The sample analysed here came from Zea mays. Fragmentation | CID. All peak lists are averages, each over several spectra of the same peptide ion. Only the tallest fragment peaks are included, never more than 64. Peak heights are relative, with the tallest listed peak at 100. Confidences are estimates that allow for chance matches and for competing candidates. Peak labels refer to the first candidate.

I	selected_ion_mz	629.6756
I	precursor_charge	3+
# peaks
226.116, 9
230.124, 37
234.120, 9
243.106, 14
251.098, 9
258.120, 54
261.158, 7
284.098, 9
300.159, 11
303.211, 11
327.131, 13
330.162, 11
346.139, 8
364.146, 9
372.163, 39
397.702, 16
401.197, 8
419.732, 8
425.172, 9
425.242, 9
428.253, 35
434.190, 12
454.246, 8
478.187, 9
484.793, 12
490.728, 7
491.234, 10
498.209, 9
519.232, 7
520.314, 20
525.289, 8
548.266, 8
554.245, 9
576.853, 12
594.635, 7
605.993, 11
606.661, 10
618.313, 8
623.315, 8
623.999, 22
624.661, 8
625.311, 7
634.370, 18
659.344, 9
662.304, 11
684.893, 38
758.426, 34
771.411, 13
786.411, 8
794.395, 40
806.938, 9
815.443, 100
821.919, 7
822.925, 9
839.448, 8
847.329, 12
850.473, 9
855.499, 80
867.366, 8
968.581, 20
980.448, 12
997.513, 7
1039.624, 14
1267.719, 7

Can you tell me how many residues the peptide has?
16 amino acid residues.

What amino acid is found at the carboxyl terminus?
Residue: arginine (R).

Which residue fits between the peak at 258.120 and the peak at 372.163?
The gap equals 114.043 and corresponds to asparagine (N), which has a residue mass of 114.043.

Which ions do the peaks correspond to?
303.211 = y2; 855.499 = y7; 428.253 = y7++; 968.581 = y8; 484.793 = y8++; 1039.624 = y9; 520.314 = y9++; 576.853 = y10++; 1267.719 = y11; 634.370 = y11++; 684.893 = y12++; 815.443 = y14++; 605.993 = y15+++; 258.120 = b2; 372.163 = b3; 519.232 = b4; 806.938 = y14-NH3++; 230.124 = a2; 491.234 = a4; 623.999 = precursor-NH3+++; 327.131 = internal PND; 330.162 = internal TDL; 346.139 = internal FTD-H2O; 364.146 = internal FTD; 401.197 = internal TDLA; 478.187 = internal NFTD

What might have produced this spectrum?
AWNFTDLALPNDLIKR (confidence 0.99)